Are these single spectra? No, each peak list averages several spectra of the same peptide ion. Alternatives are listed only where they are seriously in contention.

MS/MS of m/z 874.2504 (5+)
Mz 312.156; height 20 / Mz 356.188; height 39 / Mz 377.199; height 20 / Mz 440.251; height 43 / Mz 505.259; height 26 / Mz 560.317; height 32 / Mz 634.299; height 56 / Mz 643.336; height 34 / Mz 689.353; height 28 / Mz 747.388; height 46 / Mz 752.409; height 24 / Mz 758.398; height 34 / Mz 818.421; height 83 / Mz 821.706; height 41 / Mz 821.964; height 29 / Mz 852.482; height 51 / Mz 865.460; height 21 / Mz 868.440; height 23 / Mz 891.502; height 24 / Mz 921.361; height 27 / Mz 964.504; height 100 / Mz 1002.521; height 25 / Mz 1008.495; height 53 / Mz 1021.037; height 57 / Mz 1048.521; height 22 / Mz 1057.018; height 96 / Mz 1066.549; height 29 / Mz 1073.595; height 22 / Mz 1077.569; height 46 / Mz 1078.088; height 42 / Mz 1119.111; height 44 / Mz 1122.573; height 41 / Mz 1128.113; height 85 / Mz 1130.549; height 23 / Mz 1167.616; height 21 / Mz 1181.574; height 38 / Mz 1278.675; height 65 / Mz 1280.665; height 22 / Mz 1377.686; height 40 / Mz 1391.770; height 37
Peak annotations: y3 = 377.199, y4 = 505.259, y5 = 634.299, y6 = 747.388, y7 = 818.421, y9 = 1066.549, y10 = 1181.574, y12 = 1377.686, y12(2+) = 689.353, y18(2+) = 1008.495, y19(2+) = 1057.018, b14(2+) = 758.398, b18(2+) = 964.504, b18(3+) = 643.336, b19(2+) = 1021.037, b20(2+) = 1077.569, b21(2+) = 1128.113, b21(3+) = 752.409, y9-H2O = 1048.521, b21-H2O(2+) = 1119.111, b22-H2O(2+) = 1167.616, internal PVD = 312.156, b20(2+)+i = 1078.088
Likeliest peptide: N[+0.9840]GDSRPLHKPTTPLPSLDLLTPPPSEVEPVDTFALEQMAR (highly likely, 90%)
Modified residues: deamidation on N1; Elemental formula: C193H308N50O63S; Explained intensity: 65%; From protein: DNA translocase FtsK (ftsK, P46889); Protein positions: 827-866; Stretches of unproven order: N1-L14, P15-D18, P23-E28, P29-V30, T32-F33, M38-R40

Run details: Source organism: Escherichia coli. Fragmentation was carried out by HCD.